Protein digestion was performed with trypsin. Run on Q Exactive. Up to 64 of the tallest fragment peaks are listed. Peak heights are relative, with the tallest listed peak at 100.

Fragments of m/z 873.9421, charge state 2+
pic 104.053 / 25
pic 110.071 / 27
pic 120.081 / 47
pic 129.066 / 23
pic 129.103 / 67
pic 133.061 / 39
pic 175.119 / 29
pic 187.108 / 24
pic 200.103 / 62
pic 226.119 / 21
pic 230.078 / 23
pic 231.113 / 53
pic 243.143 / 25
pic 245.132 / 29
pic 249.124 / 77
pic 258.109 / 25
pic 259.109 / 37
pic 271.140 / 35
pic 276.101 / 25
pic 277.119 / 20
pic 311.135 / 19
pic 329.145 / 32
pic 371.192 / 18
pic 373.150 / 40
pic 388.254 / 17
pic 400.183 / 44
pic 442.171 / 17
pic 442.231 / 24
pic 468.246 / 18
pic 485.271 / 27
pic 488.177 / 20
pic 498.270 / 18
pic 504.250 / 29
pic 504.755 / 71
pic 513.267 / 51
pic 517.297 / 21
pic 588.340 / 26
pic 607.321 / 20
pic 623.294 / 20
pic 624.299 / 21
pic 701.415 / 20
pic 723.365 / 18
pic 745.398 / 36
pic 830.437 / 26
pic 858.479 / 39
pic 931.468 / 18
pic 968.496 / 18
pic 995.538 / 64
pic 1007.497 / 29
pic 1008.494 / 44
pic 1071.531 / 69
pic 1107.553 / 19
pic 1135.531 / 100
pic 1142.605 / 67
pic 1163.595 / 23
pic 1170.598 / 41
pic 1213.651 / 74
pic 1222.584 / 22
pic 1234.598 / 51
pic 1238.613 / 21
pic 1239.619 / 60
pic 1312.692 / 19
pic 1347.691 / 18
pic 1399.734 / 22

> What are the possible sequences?
AAGAELVGM[+15.9949]DDLAEQIK
Confidence in the match: high

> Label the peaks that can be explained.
{"imm M": 104.053, "y1-18": 129.103, "b3": 200.103, "a4": 243.143, "int. GAE": 258.109, "b4": 271.140, "int. AEQ-18": 311.135, "int. AEQ": 329.145, "int. EQI": 371.192, "y3": 388.254, "b5": 400.183, "int. LAEQ": 442.231, "a6": 485.271, "b6": 513.267, "y4": 517.297, "y5": 588.340, "y6": 701.415, "y8": 931.468, "y10-64": 1071.531, "y10": 1135.531, "y11-64": 1170.598, "y11": 1234.598, "y12": 1347.691}

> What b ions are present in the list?
b3, b4, b5 and b6.

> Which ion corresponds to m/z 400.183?
The identity of the m/z 400.183 peak is b5: the first 5 residues (AAGAE), charge 1+.

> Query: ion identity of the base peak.
Ion: y10. m/z: 1135.531. Corresponds to the last 10 residues (GMDDLAEQIK), charge 1+.